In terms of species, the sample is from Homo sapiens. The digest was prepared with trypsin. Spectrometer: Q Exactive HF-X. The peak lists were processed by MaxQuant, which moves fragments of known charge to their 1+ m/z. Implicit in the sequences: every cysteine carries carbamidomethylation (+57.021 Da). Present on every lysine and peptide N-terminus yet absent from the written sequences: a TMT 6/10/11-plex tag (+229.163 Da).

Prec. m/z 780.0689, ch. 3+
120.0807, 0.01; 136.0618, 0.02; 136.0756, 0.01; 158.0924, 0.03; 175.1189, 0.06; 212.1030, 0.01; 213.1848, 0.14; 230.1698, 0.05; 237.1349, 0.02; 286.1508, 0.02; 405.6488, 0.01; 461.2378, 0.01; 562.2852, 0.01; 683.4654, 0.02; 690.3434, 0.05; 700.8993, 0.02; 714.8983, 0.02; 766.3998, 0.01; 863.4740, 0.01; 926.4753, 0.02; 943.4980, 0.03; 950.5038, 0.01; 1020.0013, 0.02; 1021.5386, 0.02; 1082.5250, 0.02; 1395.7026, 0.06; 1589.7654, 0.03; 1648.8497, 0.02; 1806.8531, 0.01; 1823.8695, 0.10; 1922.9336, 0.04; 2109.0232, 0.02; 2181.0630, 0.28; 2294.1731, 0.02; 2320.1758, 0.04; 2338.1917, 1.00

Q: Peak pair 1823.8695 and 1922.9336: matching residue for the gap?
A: The gap equals 99.0641 and corresponds to valine (V), which has a residue mass of 99.0684.

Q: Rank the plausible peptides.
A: {"ACTQPRPNYASNFSVIGAR": 0.99}

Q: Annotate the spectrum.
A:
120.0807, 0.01 imm(F); 136.0618, 0.02 ?; 136.0756, 0.01 imm(Y); 158.0924, 0.03 y1-NH3; 175.1189, 0.06 y1; 212.1030, 0.01 ?; 213.1848, 0.14 ?; 230.1698, 0.05 cleaved tag; 237.1349, 0.02 ?; 286.1508, 0.02 y3-NH3; 405.6488, 0.01 ?; 461.2378, 0.01 b2; 562.2852, 0.01 b3; 683.4654, 0.02 ?; 690.3434, 0.05 b4; 700.8993, 0.02 ?; 714.8983, 0.02 ?; 766.3998, 0.01 ?; 863.4740, 0.01 y8; 926.4753, 0.02 b6-NH3; 943.4980, 0.03 b6; 950.5038, 0.01 y9; 1020.0013, 0.02 ?; 1021.5386, 0.02 y10; 1082.5250, 0.02 ?; 1395.7026, 0.06 y13; 1589.7654, 0.03 b12; 1648.8497, 0.02 y15; 1806.8531, 0.01 b14-NH3; 1823.8695, 0.10 b14; 1922.9336, 0.04 b15; 2109.0232, 0.02 ?; 2181.0630, 0.28 ?; 2294.1731, 0.02 ?; 2320.1758, 0.04 ?; 2338.1917, 1.00 precursor

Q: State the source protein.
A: Cyclin-G-associated kinase (GAK, O14976), residues 1141 to 1159.